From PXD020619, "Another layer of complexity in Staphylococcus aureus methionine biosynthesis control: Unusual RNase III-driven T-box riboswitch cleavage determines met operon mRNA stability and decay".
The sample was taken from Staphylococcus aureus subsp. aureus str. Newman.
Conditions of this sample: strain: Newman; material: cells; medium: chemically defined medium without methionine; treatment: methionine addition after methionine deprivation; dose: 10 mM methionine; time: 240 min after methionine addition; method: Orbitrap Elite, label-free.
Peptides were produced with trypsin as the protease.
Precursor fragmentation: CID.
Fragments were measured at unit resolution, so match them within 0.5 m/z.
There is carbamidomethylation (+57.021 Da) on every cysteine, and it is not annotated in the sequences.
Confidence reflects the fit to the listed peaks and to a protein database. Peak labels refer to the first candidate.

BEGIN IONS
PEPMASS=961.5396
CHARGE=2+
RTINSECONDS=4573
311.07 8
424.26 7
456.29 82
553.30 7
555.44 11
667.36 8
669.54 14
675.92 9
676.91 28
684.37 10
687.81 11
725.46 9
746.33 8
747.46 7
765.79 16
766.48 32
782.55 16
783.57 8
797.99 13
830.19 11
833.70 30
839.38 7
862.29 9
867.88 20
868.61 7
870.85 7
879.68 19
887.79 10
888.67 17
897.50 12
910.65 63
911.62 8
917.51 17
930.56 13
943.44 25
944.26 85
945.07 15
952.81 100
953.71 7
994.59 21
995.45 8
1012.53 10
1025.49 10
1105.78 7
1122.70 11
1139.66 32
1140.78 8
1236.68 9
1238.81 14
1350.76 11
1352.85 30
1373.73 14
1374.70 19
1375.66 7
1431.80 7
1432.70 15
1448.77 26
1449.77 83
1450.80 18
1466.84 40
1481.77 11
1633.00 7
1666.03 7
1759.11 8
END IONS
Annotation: y4 456.29 | y5 555.44 | y6 669.54 | y7 782.55 | y8 910.65 | y10 1139.66 | y11 1238.81 | y12 1352.85 | y12(2+) 676.91 | y13 1481.77 | y14(2+) 797.99 | y15 1666.03 | y15(2+) 833.70 | b6 684.37 | b8 897.50 | b9 1012.53 | b13 1466.84 | y10-17 1122.70 | b3-17 311.07 | b4-17 424.26 | b5-17 553.30 | b6-17 667.36 | b7-17 766.48 | b9-18 994.59 | b11-17 1236.68 | b12-17 1350.76 | b13-18 1448.77 | b13-17 1449.77 | b16(2+) or y16-18(2+) 888.67 | p-18(2+) 952.81 | y8 isotope 911.62 | y10 isotope 1140.78 | b13-17 isotope 1450.80
Best hit: QQALENVNDKLNVPLVK
Reliability: 99%
Calculated monoisotopic mass: 1921.0633 Da | Precursor error: +0.7 ppm | Share of listed intensity explained: 65% | Backbone bonds with an ion: 12 of 16 | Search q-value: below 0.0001 | Residues the ladder does not order: P14-K17